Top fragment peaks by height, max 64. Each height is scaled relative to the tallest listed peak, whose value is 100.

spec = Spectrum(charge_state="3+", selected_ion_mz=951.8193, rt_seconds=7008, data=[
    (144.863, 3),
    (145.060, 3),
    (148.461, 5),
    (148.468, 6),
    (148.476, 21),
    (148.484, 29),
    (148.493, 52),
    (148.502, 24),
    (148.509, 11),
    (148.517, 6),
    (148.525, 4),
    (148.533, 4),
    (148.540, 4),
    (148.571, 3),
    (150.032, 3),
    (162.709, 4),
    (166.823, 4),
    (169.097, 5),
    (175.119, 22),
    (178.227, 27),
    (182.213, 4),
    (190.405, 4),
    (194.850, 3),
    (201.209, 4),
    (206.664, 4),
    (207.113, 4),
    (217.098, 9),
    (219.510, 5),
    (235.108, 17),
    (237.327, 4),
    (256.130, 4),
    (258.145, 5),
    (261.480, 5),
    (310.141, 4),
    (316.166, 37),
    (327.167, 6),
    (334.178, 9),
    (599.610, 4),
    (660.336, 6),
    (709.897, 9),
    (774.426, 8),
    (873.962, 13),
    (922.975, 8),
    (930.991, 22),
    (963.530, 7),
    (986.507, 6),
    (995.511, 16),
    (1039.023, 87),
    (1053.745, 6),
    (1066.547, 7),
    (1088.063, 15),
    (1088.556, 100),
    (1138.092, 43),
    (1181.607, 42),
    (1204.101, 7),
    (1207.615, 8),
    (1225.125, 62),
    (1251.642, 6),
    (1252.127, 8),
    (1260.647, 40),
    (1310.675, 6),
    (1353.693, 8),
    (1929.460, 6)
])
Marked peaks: y1+ +R 175.119 | y8+ 963.530 | y12++ 709.897 | y16++ 873.962 | y17++ +N 930.991 | y18++ +E 995.511 | y19++ +S 1039.023 | y20++ +V 1088.556 | y21++ +V 1138.092 | y22++ +S 1181.607 | y23++ +S 1225.125 | y24++ +A 1260.647 | y26++ +SV 1353.693 | b2+ +FS 235.108 | b3+ +V 334.178 | y18-H2O++ 986.507 | y24-H2O++ 1251.642 | y24-NH3++ 1252.127 | b2-H2O+ 217.098 | b3-H2O+ 316.166 | b7-H2O+ 660.336 | a2+ 207.113 | internal SVA 258.145
Best candidate: FSVASSVVSENAAGQ(+0.98)TPTRPISTNLYR
Estimated confidence: 95%
Modifications: deamidation on Q15; Matched intensity: 63%; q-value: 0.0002; From protein: Ankyrin repeat domain-containing protein 11 (Ankrd11, E9Q4F7); Protein positions: 1748-1774; Protein's organism: Mus musculus

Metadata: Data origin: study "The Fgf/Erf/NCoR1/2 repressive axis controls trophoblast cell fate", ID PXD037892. The sample derives from Mus musculus. Sample conditions: strain: TSGFP trophoblast stem cell line; material: trophoblast stem cells; genotype: Tbl1x-3xFlag overexpression; treatment: PD0325901; dose: 3 µM; extract: anti-FLAG co-immunoprecipitation of nuclear extract, on-bead digest; method: Orbitrap Fusion Lumos. Proteins were subjected to digestion with trypsin. Fragmented using HCD.